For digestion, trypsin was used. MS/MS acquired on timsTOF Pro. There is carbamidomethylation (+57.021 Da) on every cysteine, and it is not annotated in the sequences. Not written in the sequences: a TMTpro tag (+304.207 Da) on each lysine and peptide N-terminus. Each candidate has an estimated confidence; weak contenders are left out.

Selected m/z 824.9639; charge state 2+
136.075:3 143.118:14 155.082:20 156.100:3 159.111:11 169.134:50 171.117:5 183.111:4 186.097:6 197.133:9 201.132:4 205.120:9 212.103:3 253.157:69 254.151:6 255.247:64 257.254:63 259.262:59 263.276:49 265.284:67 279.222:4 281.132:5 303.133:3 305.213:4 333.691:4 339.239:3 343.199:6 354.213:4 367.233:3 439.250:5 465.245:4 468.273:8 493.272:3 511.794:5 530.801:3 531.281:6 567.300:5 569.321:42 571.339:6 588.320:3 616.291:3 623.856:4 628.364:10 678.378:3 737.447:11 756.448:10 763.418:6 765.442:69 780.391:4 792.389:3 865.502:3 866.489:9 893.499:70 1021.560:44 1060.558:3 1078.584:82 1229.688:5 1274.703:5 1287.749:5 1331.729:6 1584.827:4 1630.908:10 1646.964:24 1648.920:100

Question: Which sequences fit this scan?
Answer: YTPVQQGPVGISV
Assignment confidence: secure
Next best: none

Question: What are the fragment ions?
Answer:
205.120 y2 +SV
571.339 y6
628.364 y7 +G
468.273 b1 +Y
569.321 b2 +T
765.442 b4 +PV
893.499 b5 +Q
1021.560 b6 +Q
1078.584 b7 +G
1274.703 b9 +PV
1331.729 b10 +G
1060.558 b7-18
737.447 a4
865.502 a5
1648.920 prec
254.151 internal GPV
367.233 internal PVGI
136.075 Imm-Y
305.213 whole tag

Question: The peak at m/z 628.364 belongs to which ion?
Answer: m/z 628.364 corresponds to y7, i.e. the last 7 residues (GPVGISV), charge 1+.

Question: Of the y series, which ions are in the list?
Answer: y2, y6 and y7.

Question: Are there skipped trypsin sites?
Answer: Count: 0.